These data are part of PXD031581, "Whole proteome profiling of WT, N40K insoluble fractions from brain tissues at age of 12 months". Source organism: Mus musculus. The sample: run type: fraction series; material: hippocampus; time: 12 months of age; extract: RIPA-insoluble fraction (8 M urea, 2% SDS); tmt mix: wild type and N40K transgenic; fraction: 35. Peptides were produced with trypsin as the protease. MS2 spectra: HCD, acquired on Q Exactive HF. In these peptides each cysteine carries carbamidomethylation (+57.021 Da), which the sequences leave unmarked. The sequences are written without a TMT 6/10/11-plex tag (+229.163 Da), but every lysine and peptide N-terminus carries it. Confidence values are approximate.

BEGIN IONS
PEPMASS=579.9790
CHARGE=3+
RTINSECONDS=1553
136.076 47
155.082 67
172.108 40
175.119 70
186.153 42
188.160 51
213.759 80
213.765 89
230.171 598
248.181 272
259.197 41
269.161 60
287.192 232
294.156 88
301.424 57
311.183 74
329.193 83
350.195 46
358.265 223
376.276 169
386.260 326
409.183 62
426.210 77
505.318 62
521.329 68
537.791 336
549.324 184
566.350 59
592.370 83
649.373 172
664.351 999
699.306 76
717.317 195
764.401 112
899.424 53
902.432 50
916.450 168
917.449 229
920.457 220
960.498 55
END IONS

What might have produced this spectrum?
GVYDPGRDGSEK (confidence 99%)

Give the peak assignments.
136.08 Imm-Y; 155.08 PG internal; 230.17 cleaved tag; 259.20 a1; 287.19 b1; 311.18 PGR internal; 358.27 a2; 376.28 y1; 386.26 b2; 426.21 DPGR internal; 505.32 y2; 521.33 a3; 537.79 y8^2; 549.32 b3; 649.37 y4; 664.35 b4; 764.40 y5; 960.50 y7-NH3

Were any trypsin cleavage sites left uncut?
Total missed: 1 (after R7).

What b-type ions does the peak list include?
b1, b2, b3 and b4.